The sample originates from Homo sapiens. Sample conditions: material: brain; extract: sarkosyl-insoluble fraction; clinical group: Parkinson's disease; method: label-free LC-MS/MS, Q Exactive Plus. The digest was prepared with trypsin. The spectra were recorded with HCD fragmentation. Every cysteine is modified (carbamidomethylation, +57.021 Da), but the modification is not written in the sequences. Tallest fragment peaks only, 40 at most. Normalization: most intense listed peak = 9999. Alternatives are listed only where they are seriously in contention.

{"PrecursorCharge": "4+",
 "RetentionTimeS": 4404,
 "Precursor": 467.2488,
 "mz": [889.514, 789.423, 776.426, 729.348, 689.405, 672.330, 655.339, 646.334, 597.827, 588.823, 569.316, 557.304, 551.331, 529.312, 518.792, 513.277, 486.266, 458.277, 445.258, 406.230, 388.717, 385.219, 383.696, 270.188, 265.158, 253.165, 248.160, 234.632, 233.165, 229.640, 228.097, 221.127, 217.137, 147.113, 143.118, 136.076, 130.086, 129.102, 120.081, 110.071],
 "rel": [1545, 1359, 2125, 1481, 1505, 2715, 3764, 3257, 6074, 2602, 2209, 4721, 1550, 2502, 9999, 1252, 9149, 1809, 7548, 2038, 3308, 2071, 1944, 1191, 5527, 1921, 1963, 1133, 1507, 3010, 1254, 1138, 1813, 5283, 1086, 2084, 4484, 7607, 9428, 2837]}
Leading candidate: LRDTADGTFLVRDASTK 0.99
PTMs: none; Bond coverage: 11 of 16; Source protein: Phosphatidylinositol 3-kinase regulatory subunit alpha (PIK3R1, P27986); Protein positions: 347-363; Taxon: Homo sapiens; Observed mass: 1864.966 Da; Residues the ladder does not order: L1-D3, V11-D13, A14-S15
Interpreted peaks:
F immonium: 120.08
y1-H2O: 129.10
y1-NH3: 130.09
y1: 147.11
b4-H2O 2+: 234.63
y2: 248.16
b2-NH3: 253.17
b3: 385.22
y7 2+: 388.72
y4: 406.23
y8 2+: 445.26
b4: 486.27
y9 2+: 518.79
a5: 529.31
b5: 557.30
y10 2+: 569.32
y11-H2O 2+: 588.82
y11 2+: 597.83
y12-H2O 2+: 646.33
y12 2+: 655.34
b6: 672.33
b7: 729.35
y7: 776.43
y8: 889.51